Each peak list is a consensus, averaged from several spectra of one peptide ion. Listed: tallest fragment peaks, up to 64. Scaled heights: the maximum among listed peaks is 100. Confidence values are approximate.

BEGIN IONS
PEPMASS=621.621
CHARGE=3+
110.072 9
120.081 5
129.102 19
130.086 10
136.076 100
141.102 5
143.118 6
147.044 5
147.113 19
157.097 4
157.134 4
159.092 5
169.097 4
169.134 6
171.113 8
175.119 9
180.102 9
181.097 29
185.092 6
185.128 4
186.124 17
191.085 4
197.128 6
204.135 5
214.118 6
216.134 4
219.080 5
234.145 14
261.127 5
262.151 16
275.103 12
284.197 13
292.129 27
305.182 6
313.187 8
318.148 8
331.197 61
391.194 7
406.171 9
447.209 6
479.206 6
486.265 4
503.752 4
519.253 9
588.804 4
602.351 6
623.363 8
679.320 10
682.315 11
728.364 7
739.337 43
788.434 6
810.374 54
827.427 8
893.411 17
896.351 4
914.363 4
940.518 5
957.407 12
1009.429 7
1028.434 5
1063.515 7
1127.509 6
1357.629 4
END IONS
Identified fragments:
| m/z | ion |
|---|---|
| 147.113 | y1 +K |
| 234.145 | y2 +S |
| 331.197 | y3 +P |
| 602.351 | y6 +GTI |
| 788.434 | y7 +W |
| 1357.629 | y13 |
| 679.320 | y13^2 |
| 292.129 | b2 +YQ |
| 129.102 | y1-H2O |
| 130.086 | y1-NH3 |
| 216.134 | y2-H2O |
| 313.187 | y3-H2O |
| 157.097 | y3-H2O^2 |
| 275.103 | b2-NH3 |
| 214.118 | VGG internal |
| 110.072 | immonium H |
| 136.076 | immonium Y |
| 159.092 | immonium W |
Shortlist:
- YQN(+0.98)VGGGC(+57.02)THWGTIPSK (probable)
Chemical formula: C81H119N23O26S | Calculated mass: 1861.8417 Da | Cleavages seen: 7 of 16 | Species: Escherichia coli

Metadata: The material is from Escherichia coli. Spectra were acquired by HCD fragmentation.